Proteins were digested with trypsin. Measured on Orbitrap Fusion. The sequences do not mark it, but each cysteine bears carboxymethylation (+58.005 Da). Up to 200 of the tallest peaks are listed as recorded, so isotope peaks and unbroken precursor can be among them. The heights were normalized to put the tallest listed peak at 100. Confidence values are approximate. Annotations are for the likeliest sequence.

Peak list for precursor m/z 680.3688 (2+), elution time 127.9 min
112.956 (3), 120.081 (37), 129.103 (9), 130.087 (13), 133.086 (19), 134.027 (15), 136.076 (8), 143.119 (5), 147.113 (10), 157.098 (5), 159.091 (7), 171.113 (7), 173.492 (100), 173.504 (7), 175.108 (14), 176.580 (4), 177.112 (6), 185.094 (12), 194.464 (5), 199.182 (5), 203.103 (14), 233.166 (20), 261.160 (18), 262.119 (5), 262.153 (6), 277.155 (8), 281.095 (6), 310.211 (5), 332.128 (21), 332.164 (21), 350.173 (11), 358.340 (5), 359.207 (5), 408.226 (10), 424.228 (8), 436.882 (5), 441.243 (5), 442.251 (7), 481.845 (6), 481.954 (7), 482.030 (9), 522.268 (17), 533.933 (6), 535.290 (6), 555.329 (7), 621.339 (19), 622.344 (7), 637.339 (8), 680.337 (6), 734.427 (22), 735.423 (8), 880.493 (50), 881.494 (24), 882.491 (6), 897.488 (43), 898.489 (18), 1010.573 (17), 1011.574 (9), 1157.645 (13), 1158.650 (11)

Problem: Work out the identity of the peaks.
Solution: 147.113: y1 +K, 261.160: y2 +N, 408.226: y3 +F, 522.268: y4 +N, 621.339: y5 +V, 734.427: y6 +L, 897.488: y7 +Y, 1010.573: y8 +L, 1157.645: y9 +F, 203.103: b2 +TT, 350.173: b3 +F, 129.103: y1-H2O, 130.087: y1-NH3, 359.207: y6-NH3++, 185.094: b2-H2O, 332.164: b3-H2O, 175.108: a2, 262.119: int. NF, 277.155: int. LY, 424.228: int. FLY, 120.081: imm(F), 136.076: imm(Y), 622.344: y5 isotope, 898.489: y7 isotope, 1011.574: y8 isotope, 1158.650: y9 isotope

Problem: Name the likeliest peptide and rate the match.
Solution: TTFLYLVNFNK
Probability: 0.99

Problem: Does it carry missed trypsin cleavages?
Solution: None were missed.

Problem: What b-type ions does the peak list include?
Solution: b2 and b3.

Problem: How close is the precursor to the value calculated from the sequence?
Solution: The m/z should be 680.3690 in theory, so the error is -0.3 ppm.